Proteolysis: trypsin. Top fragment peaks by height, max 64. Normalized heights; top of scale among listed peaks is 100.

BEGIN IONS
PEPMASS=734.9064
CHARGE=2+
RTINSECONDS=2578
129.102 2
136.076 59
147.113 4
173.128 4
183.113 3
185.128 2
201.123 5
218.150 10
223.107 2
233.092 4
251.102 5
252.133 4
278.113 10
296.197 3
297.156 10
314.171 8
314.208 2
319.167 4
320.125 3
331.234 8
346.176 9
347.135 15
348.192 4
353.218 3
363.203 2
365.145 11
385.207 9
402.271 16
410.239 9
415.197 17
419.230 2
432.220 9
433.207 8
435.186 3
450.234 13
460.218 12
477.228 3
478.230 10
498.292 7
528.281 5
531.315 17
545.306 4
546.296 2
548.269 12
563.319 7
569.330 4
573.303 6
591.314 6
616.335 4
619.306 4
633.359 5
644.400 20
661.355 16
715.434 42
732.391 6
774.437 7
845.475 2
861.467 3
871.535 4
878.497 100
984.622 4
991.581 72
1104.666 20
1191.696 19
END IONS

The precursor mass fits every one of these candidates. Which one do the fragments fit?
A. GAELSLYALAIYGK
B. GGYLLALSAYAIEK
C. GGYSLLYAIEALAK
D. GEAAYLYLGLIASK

C.

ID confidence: firm
Annotation: 147.113 -> y1; 218.150 -> y2; 331.234 -> y3; 402.271 -> y4; 531.315 -> y5; 644.400 -> y6; 715.434 -> y7; 878.497 -> y8; 991.581 -> y9; 1104.666 -> y10; 1191.696 -> y11; 278.113 -> b3; 365.145 -> b4; 478.230 -> b5; 591.314 -> b6; 129.102 -> y1-H2O; 201.123 -> y2-NH3; 314.208 -> y3-NH3; 861.467 -> y8-NH3; 347.135 -> b4-H2O; 460.218 -> b5-H2O; 573.303 -> b6-H2O; 450.234 -> a5; 563.319 -> a6; 185.128 -> int AI; 223.107 -> int YS-CO; 233.092 -> int YS-H2O; 251.102 -> int YS; 314.171 -> int AIE; 348.192 -> int LYA; 385.207 -> int AIEA; 136.076 -> immonium Y